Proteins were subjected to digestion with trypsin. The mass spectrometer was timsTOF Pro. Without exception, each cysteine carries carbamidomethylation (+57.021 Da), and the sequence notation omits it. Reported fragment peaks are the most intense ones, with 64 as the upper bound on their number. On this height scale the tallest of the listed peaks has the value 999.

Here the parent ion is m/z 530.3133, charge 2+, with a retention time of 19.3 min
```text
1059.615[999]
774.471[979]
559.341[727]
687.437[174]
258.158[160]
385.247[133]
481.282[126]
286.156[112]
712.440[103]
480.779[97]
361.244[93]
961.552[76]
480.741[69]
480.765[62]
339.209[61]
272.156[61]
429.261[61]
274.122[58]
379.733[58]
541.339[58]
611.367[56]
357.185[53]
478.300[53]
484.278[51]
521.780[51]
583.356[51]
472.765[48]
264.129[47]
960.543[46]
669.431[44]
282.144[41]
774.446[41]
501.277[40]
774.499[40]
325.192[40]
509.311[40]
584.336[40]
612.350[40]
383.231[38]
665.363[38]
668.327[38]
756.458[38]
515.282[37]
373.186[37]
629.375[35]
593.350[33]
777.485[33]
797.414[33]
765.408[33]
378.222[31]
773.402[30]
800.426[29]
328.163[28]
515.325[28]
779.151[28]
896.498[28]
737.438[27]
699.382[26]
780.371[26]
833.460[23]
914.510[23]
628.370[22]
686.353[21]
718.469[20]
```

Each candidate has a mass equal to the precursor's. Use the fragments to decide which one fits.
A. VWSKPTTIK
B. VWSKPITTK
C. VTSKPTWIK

A.

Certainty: very high
Explained peaks: 258.158 = a2+, 286.156 = b2+, 361.244 = y3+, 373.186 = b3+, 480.779 = y8++, 501.277 = b4+, 541.339 = y5-H2O+, 559.341 = y5+, 669.431 = y6-H2O+, 687.437 = y6+, 699.382 = b6+, 756.458 = y7-H2O+, 774.471 = y7+, 800.426 = b7+, 896.498 = b8-NH3+, 960.543 = y8+, 1059.615 = prec+